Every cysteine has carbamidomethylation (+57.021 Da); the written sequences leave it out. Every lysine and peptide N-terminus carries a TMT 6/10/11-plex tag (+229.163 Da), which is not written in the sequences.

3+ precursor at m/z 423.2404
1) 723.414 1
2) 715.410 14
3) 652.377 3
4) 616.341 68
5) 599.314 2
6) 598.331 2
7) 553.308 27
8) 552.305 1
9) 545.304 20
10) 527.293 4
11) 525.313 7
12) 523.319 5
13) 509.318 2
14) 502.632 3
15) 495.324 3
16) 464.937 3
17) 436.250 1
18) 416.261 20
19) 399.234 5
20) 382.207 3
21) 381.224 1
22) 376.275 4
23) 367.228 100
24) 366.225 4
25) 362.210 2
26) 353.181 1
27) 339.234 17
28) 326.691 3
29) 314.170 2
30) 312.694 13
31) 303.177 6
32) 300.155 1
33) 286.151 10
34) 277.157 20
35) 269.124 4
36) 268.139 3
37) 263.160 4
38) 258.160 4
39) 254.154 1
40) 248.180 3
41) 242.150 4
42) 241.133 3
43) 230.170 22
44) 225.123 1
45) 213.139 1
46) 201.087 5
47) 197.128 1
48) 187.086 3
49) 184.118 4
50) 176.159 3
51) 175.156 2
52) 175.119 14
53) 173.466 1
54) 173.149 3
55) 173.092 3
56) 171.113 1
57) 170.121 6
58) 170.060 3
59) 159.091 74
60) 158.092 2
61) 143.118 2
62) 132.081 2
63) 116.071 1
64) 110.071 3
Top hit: HWVAELQR, probability 0.99
Formula: C55[13C]4H91N16[15N]O14 | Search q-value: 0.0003 | From protein: Vacuolar protein sorting-associated protein 21-like protein (CTHT_0070620, G0SHN0) | Precursor neutral mass: 1266.699 Da | Order taken from the database: none
Annotated peaks: imm H (110.071) | int VA-CO (143.118) | y1-NH3 (158.092) | imm W (159.091) | int VA (171.113) | int AE-CO (173.092) | y1 (175.119) | b1^2+ (184.118) | int AE (201.087) | tag ion (230.170) | int LQ (242.150) | b2^2+ (277.157) | y2-NH3 (286.151) | int VAE (300.155) | y2 (303.177) | int AEL (314.170) | b3^2+ (326.691) | a1 (339.234) | b4^2+ (362.210) | b1 (367.228) | y3-NH3 (399.234) | y3 (416.261) | a2 (525.313) | y4-H2O (527.293) | y4 (545.304) | b2 (553.308) | y5-H2O (598.331) | y5-NH3 (599.314) | y5 (616.341) | b3 (652.377) | y6 (715.410) | b4 (723.414)

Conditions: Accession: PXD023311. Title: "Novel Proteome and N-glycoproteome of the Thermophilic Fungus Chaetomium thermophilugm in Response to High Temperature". Origin (species): Thermochaetoides thermophila. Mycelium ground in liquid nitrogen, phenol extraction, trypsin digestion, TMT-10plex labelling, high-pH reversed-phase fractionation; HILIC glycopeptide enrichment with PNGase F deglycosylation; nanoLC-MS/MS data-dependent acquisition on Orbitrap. Proteolysis was carried out with trypsin. MS2 spectra: HCD, acquired on Q Exactive Plus.